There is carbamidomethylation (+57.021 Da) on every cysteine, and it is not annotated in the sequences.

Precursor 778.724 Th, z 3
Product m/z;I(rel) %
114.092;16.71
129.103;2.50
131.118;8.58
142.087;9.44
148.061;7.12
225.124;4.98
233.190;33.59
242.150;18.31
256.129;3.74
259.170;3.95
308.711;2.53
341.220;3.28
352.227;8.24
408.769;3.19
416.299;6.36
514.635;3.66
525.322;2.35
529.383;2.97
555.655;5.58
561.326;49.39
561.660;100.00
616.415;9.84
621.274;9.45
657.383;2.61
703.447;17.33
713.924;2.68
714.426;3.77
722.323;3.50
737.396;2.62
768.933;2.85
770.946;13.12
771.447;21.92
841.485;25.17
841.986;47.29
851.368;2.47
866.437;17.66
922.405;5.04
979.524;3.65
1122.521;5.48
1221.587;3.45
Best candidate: LQVDSASVDVVVSLAETPGHHSS
ID confidence: 90%
Also possible: n/a
Chemical formula: C99H160N28O37; Intensity explained: 11%; Bonds covered: 8 of 22; From protein: Anamorsin homolog (Mp_5g14280, A0AAF6BI97); Location: 52-74; Protein's organism: Marchantia polymorpha; Observed mass: 2333.150 Da; Order not shown by the fragments: L1-Q2, D4-V11, S13-L14, P18-S23
Peaks accounted for:
y6: 621.27
y7: 722.32
y8: 851.37
y9: 922.41
y11: 1122.52
y12: 1221.59
b2: 242.15
b3: 341.22
b2-NH3: 225.12

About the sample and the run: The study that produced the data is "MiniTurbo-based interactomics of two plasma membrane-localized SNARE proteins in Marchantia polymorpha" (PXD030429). This one is from Marchantia polymorpha. Digest: trypsin. Instrument: Q Exactive; fragmentation: HCD.